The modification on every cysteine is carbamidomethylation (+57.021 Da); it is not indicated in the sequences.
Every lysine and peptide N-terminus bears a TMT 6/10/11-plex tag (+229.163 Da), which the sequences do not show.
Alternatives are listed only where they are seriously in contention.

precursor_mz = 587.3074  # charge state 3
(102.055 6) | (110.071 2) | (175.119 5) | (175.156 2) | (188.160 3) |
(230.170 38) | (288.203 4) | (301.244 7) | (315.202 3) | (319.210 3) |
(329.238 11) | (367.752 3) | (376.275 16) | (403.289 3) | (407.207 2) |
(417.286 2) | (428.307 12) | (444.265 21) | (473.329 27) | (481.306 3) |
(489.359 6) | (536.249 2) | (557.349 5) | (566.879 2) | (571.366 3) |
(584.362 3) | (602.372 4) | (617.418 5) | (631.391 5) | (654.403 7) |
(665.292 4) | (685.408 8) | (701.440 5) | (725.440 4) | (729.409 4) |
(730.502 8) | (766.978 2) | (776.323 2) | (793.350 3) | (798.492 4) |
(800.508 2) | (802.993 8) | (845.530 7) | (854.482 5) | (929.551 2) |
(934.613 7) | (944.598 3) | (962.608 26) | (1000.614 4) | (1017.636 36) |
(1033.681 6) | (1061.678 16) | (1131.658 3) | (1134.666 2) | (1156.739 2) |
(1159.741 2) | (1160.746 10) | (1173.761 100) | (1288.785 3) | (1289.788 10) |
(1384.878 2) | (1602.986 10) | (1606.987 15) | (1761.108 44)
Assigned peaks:
mz,ion
102.055,immonium E
175.119,y1
230.170,tag ion
301.244,a1
329.238,b1
407.207,y3
428.307,b2
536.249,y4
654.403,b4
665.292,y5
725.440,b5
776.323,y6-NH3
793.350,y6
854.482,b6
Rank 1: VVPEAELQEETMR (90%)
Mods: only the fixed ones
Chemical formula: C72[13C]4H127N18[15N]O26S
Monoisotopic mass: 1758.9025 Da
Measured neutral mass: 1758.900 Da
Order taken from the database: P3-E4, T11-M12

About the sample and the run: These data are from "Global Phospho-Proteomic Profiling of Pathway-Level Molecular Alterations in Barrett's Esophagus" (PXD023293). Sampled organism(s): Homo sapiens. Recorded for this sample: material: esophageal biopsy; multiplexed: Barrett's esophagus, paired adjacent normal and non-Barrett's control biopsies. Proteins were proteolysed with trypsin. Spectra were acquired on Q Exactive HF-X. Note that fragments of known charge are reported as if singly charged.